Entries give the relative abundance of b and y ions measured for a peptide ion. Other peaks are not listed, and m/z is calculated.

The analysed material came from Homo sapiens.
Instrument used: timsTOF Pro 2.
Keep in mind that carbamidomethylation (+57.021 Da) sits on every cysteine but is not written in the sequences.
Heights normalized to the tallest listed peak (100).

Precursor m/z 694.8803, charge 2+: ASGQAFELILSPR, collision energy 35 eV
344.156, 49 = b4; 359.204, 54 = y3; 415.194, 28 = b5; 472.288, 47 = y4; 562.262, 53 = b6
585.372, 40 = y5; 691.305, 15 = b7; 698.456, 100 = y6; 804.389, 38 = b8; 827.499, 11 = y7
917.473, 26 = b9; 974.567, 59 = y8; 1030.557, 53 = b10; 1045.604, 52 = y9; 1230.684, 28 = y11

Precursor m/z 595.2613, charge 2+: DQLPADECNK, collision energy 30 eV
244.093, 99 = b2; 357.177, 95 = b3; 421.186, 55 = y3; 454.230, 43 = b4; 525.267, 53 = b5
550.229, 61 = y4; 665.256, 37 = y5; 736.293, 25 = y6; 833.346, 100 = y7; 946.430, 84 = y8

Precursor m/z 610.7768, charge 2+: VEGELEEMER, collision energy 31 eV
304.162, 46 = y2; 415.182, 48 = b4; 435.202, 25 = y3; 564.245, 59 = y4; 693.287, 31 = y5
786.352, 63 = b7; 806.371, 31 = y6; 917.392, 13 = b8; 935.414, 29 = y7; 992.435, 32 = y8
1121.478, 100 = y9

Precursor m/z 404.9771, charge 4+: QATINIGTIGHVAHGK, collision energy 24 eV
341.193, 64 = y3; 353.193, 84 = y7^2; 412.230, 75 = y4; 488.770, 86 = y10^2; 511.299, 76 = y5
528.278, 38 = b5; 648.358, 44 = y6; 698.383, 100 = b7; 705.379, 91 = y7; 818.463, 41 = y8

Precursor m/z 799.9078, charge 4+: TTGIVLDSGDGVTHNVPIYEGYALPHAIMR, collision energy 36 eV
306.159, 100 = y2; 362.700, 98 = y6^2; 373.208, 63 = b4; 419.243, 7 = y3; 472.277, 65 = b5
490.281, 43 = y4; 700.388, 71 = b7; 724.392, 78 = y6; 815.924, 78 = y14^2; 908.513, 69 = y8
1128.598, 36 = y10; 1420.704, 40 = y12

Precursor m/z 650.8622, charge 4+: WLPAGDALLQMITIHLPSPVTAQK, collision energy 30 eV
147.113, 6 = y1; 275.171, 60 = y2; 640.309, 18 = b6; 643.377, 35 = y6; 702.914, 100 = y13^2
711.346, 47 = b7; 768.434, 51 = y14^2; 827.462, 14 = y8; 832.464, 77 = y15^2; 889.006, 46 = y16^2
1065.573, 38 = b10; 1067.090, 53 = y20^2; 1102.609, 19 = y21^2; 1291.737, 57 = y12; 1404.821, 31 = y13

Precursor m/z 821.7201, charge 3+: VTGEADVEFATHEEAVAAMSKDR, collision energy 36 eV
209.624, 6 = y3^2; 354.179, 54 = y6^2; 505.273, 38 = y4; 573.251, 49 = b6; 672.322, 100 = y12^2
707.350, 67 = y6; 722.846, 74 = y13^2; 778.388, 21 = y7; 877.456, 39 = y8; 896.420, 81 = y16^2
979.944, 47 = b19^2; 1003.468, 76 = y18^2; 1038.986, 71 = y19^2; 1077.536, 24 = y10; 1103.508, 49 = y20^2
1132.018, 52 = y21^2; 1182.542, 50 = y22^2; 1515.722, 27 = y14

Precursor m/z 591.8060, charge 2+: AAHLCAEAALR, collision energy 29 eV
280.140, 62 = b3; 393.224, 90 = b4; 430.277, 100 = y4; 553.255, 66 = b5; 559.320, 54 = y5
630.357, 88 = y6; 753.335, 74 = b7; 790.388, 67 = y7; 895.409, 35 = b9; 903.472, 69 = y8

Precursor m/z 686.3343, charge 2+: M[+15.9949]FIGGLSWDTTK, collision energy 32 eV
295.111, 96 = b2; 408.195, 91 = b3; 465.217, 100 = b4; 635.322, 72 = b6; 650.314, 46 = y5
722.354, 43 = b7; 737.346, 43 = y6; 850.430, 55 = y7; 907.452, 70 = y8; 908.433, 47 = b8
964.473, 92 = y9; 1077.557, 58 = y10

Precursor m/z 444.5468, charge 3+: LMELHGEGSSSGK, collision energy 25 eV
378.198, 87 = y4; 423.191, 100 = y9^2; 479.733, 6 = y10^2; 522.252, 90 = y6; 544.254, 74 = y11^2
609.775, 62 = y12^2; 651.294, 53 = y7; 708.316, 94 = y8; 845.375, 40 = y9

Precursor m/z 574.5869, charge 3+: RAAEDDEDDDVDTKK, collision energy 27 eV
376.255, 28 = y3; 410.706, 100 = y7^2; 428.225, 59 = b4; 451.678, 63 = b8^2; 468.219, 49 = y8^2
491.282, 32 = y4; 543.252, 66 = b5; 566.705, 47 = b10^2; 590.254, 32 = y10^2; 590.351, 59 = y5
658.279, 42 = b6; 705.378, 60 = y6; 787.322, 23 = b7; 788.324, 37 = b14^2; 820.405, 24 = y7
902.349, 52 = b8; 935.432, 27 = y8; 1017.376, 39 = b9; 1064.474, 19 = y9; 1132.402, 40 = b10

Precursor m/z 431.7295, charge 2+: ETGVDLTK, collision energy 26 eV
248.160, 48 = y2; 361.245, 48 = y3; 387.187, 34 = b4; 476.271, 90 = y4; 575.340, 45 = y5
632.361, 100 = y6; 716.346, 31 = b7; 733.409, 34 = y7

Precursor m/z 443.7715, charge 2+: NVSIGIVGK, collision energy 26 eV
303.203, 100 = y3; 473.308, 55 = y5; 586.392, 73 = y6; 673.424, 93 = y7; 772.493, 66 = y8